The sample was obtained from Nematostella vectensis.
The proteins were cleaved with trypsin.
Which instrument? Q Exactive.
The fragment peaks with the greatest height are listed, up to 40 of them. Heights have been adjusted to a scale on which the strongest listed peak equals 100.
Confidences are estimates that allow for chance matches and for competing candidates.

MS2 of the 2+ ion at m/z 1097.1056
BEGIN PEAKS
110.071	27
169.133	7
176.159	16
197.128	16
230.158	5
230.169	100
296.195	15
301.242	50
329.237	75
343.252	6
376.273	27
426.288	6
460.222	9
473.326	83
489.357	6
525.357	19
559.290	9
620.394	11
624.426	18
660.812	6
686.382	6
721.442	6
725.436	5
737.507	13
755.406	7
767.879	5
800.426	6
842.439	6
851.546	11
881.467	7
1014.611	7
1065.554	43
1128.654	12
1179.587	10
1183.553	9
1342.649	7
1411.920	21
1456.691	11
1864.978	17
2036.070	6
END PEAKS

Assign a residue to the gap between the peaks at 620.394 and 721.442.
The observed gap, 101.048, agrees with the residue mass of threonine (T), 101.048.

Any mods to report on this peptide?
Yep: a TMT 6/10/11-plex tag on the N-terminus, carbamidomethylation on C11 and a TMT 6/10/11-plex tag on K15.

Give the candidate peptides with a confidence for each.
[TMT6plex]-VPVVINYNPSC[Carbamidomethyl]TFPK[TMT6plex], high

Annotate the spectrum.
ion	m/z
PV-CO internal	169.133
PV internal	197.128
tag ion	230.169
PVV internal	296.195
a1	301.242
b1	329.237
y1	376.273
b2	426.288
y2	473.326
b3	525.357
y3	620.394
b4	624.426
PVVINY internal	686.382
y4	721.442
b5	737.507
b6	851.546
y5	881.467
b7	1014.611
y7	1065.554
b8	1128.654
y8	1179.587
y9	1342.649
y10	1456.691
y14	1864.978

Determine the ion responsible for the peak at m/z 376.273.
The m/z 376.273 peak is y1, meaning the last residue (K), charge 1+.

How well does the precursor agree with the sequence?
Expected m/z 1097.1107; deviation -4.7 ppm.

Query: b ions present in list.
b1, b2, b3, b4, b5, b6, b7 and b8.